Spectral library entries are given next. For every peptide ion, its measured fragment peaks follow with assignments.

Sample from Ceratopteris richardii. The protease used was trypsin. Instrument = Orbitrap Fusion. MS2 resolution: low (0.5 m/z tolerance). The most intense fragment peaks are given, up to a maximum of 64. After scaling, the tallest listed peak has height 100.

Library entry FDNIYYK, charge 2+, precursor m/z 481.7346
217.1 8
235.2 12
263.0 16 b2
360.2 12 b3-NH3
361.0 13
377.2 8 b3
396.3 16
412.9 9
416.3 14
424.4 12
426.8 12
432.5 8
433.5 8
434.2 13
441.3 8
442.3 13
445.4 11
447.2 10
448.9 11
450.0 8
456.6 11
460.1 15
460.9 10
462.1 11
463.3 36
464.3 29
465.2 9
466.4 85
467.3 22
469.2 65
470.1 33
472.6 99 parent-H2O++
473.3 100
475.2 47
521.1 18
529.4 21
532.7 8
533.5 9
539.6 10
542.3 11
547.2 17
573.6 8
582.2 8
583.1 10
586.3 13 y4
590.4 10
607.6 22
609.4 12
614.5 10
619.9 16
620.8 12
621.7 8
629.3 11
630.2 9
631.1 8
642.5 12
700.3 55 y5
701.3 22 y5 M+1
721.3 8
791.4 27
792.4 14
793.4 9
815.4 23 y6
816.4 12
Estimated probability: 95%

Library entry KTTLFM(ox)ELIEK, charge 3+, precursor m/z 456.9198
187.0 8
258.1 9
276.0 8 y2
279.2 13
296.3 26 b5++
337.4 10
352.2 11
360.7 20
366.3 8
369.7 87 b6++
370.7 14
372.3 13 y3-NH3
380.7 13
389.4 100 y3
390.2 43
391.3 13
392.3 10
408.4 11
425.0 16
426.0 18
429.8 17
430.9 10
433.5 9
434.1 28
434.9 23
435.7 69
436.3 22
437.3 16
439.2 46
440.2 16
443.7 11
444.3 79 b4
445.4 47
447.9 48
448.8 38
450.4 13
451.2 8
476.9 23
490.6 20
491.2 18
502.4 17 y4
503.3 8
520.5 9
533.7 8
547.3 27 b9++
555.3 9
556.9 8
570.7 11
577.4 11
584.4 19
591.3 53 b5
592.3 20 b5 M+1
612.0 36 b10++
631.4 85 y5
632.3 32 y5 M+1
633.3 8
634.2 13
644.3 15
700.4 18
743.3 8
778.3 48 y6
779.4 19 y6 M+1
783.4 8
852.4 10
Estimated probability: 99%

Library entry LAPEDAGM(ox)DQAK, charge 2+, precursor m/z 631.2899
217.0 4
332.0 2
363.2 2
379.3 3
408.3 3
411.3 2 b4
415.3 2
435.7 4
461.1 2 y4
462.9 2
490.2 5
505.5 4
518.9 3
527.6 4
530.0 5
537.2 11
539.3 100 y10++
540.1 10
544.1 2
545.4 2
564.5 7
575.1 8 y11++
575.8 4
577.4 2
592.3 5
597.3 2 b6
600.7 4
603.4 7
605.8 9
607.4 2
608.2 3 y5
608.9 4
611.6 2
612.9 28
613.8 7
619.3 7
621.6 3
645.4 3
647.1 2
665.3 5 y6
715.3 2
716.8 15
735.8 4
736.4 3 y7
737.4 4
759.3 3
772.3 4
801.2 2 b8
806.4 3
814.4 3
816.3 4
819.4 6
820.2 3
836.8 2
844.7 6
856.3 5
916.2 4
959.5 4
1033.9 3
1077.6 3
1078.6 6
1110.2 2
1133.6 2
1157.5 3
Estimated probability: 99%